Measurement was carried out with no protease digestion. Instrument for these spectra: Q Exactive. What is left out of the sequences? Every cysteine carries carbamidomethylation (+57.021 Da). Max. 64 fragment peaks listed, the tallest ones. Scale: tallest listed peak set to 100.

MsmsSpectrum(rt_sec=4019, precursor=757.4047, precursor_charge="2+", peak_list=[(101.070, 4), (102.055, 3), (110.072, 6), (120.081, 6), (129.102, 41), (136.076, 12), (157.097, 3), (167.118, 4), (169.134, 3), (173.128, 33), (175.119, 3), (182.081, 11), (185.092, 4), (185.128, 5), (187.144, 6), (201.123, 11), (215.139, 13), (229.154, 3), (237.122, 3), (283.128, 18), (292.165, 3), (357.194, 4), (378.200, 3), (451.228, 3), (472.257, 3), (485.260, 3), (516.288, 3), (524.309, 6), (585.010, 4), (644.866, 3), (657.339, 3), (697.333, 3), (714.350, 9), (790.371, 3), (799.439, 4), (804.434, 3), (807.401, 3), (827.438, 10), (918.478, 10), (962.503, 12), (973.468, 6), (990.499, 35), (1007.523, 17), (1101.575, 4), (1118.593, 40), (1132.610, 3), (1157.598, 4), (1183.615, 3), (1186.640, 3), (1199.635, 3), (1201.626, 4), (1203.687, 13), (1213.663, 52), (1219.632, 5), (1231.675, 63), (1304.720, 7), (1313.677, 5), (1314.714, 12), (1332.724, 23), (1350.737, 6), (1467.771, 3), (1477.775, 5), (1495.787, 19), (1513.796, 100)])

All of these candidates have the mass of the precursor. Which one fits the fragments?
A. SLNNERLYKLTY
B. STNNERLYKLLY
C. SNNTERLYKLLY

Choice A (SLNNERLYKLTY).

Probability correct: 99%
Ions assigned: 1513.796 is p | 1231.675 is b10 | 1213.663 is b10-H2O | 1118.593 is b9 | 990.499 is b8 | 173.128 is a2 | 1332.724 is b11 | 283.128 is y2 | 1203.687 is a10 | 215.139 is LT internal | 962.503 is a8 | 136.076 is imm. Y | 1314.714 is b11-H2O | 201.123 is b2 | 182.081 is y1 | 827.438 is b7 | 714.350 is b6 | 524.309 is y4 | 187.144 is LT-CO internal | 973.468 is b8-NH3 | 1313.677 is y10 | 1101.575 is b9-NH3 | 799.439 is a7 | 378.200 is y3-H2O | 292.165 is YK internal | 657.339 is y10++ | 102.055 is imm. E | 1199.635 is y9